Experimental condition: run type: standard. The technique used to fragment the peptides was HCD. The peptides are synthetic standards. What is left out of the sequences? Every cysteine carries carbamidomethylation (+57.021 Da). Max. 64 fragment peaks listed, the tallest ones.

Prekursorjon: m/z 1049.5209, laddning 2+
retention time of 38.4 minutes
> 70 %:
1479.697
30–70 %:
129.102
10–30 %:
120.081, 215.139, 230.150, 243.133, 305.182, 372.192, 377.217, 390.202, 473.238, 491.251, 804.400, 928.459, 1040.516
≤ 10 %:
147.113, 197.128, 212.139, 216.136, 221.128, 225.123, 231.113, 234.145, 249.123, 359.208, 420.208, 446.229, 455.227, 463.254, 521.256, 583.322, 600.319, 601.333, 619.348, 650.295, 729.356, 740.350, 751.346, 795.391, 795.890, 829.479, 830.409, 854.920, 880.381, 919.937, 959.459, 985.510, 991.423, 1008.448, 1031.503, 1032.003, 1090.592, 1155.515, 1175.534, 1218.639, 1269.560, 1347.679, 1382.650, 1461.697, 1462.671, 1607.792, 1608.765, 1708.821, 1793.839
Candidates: {"EIFTKPLNFQETETDASK": "99%"}
Formula: C93H144N22O33 | Bond coverage: 16 of 17 | Observed mass: 2097.027 Da | Stretches of unproven order: E1-I2
Peak annotations: [(120.08, "immonium F"), (129.10, "y1-H2O"), (147.11, "y1"), (212.14, "int. TK-H2O"), (215.14, "a2"), (216.14, "y2-H2O"), (221.13, "int. FT-CO"), (225.12, "b2-H2O"), (230.15, "int. TK"), (231.11, "int. FT-H2O"), (234.15, "y2"), (243.13, "b2"), (249.12, "int. FT"), (305.18, "y3"), (359.21, "int. FTK-H2O"), (372.19, "b3-H2O"), (377.22, "int. FTK"), (390.20, "b3"), (420.21, "y4"), (463.25, "a4"), (473.24, "b4-H2O"), (491.25, "b4"), (521.26, "y5"), (601.33, "b5-H2O"), (619.35, "b5"), (650.30, "y6"), (729.36, "int. PLNFQE"), (740.35, "y13(2+)"), (751.35, "y7"), (795.39, "y14-H2O(2+)"), (795.89, "y14-NH3(2+)"), (804.40, "y14(2+)"), (829.48, "b7"), (854.92, "y15(2+)"), (880.38, "y8"), (919.94, "y16-NH3(2+)"), (928.46, "y16(2+)"), (991.42, "y9-NH3"), (1008.45, "y9"), (1040.52, "precursor-H2O(2+)"), (1090.59, "b9"), (1155.52, "y10"), (1218.64, "b10"), (1269.56, "y11"), (1347.68, "b11"), (1382.65, "y12"), (1461.70, "y13-H2O"), (1462.67, "y13-NH3"), (1479.70, "y13"), (1607.79, "y14"), (1708.82, "y15"), (1793.84, "b15")]